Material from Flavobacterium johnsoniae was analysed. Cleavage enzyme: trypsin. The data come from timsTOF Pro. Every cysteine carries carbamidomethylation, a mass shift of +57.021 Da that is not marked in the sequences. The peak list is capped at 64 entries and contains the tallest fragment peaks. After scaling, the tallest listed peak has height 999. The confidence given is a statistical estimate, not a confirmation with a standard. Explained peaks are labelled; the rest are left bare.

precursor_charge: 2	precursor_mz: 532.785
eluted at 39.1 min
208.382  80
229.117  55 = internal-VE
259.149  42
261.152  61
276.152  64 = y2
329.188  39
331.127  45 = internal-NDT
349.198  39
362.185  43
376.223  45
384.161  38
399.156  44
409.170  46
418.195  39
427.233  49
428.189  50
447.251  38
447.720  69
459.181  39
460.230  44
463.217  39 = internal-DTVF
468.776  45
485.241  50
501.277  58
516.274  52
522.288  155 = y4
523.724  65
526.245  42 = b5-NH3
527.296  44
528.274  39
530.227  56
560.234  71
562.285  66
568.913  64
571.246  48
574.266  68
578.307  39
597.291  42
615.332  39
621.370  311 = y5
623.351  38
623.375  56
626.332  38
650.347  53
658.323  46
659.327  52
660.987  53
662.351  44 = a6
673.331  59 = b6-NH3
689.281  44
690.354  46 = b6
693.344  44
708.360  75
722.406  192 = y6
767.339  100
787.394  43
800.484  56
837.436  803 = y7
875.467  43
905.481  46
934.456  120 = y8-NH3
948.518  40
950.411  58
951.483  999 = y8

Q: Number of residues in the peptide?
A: Number of residues: 9.

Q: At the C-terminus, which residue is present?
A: K (lysine).

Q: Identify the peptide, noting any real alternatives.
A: INDTVFVEK (near certain)

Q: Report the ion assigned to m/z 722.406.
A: The peak at m/z 722.406 belongs to y6, i.e. the last 6 residues (TVFVEK), charge 1+.